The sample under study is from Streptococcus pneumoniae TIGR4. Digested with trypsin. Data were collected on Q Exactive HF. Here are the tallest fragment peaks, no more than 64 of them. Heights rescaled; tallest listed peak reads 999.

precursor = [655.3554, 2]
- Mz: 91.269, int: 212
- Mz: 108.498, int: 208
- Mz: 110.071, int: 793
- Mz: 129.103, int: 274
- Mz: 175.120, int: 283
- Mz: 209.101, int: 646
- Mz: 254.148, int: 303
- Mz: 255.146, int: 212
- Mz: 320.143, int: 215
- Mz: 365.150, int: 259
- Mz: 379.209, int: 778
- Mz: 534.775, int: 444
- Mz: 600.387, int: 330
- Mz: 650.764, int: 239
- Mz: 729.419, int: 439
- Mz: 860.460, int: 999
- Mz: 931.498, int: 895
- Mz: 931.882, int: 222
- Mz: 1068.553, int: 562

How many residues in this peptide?
The peptide is 12 residues long.

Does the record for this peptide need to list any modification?
None to report.

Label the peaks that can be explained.
175.120 = y1 +R; 600.387 = y6; 729.419 = y7 +E; 860.460 = y8 +M; 931.498 = y9 +A; 1068.553 = y10 +H; 534.775 = y10(2+); 379.209 = b3 +IQH; 209.101 = internal HA; 110.071 = imm H

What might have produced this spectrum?
IQHAMEVVVAGR
Assignment confidence: 0.99
Not ruled out: none in contention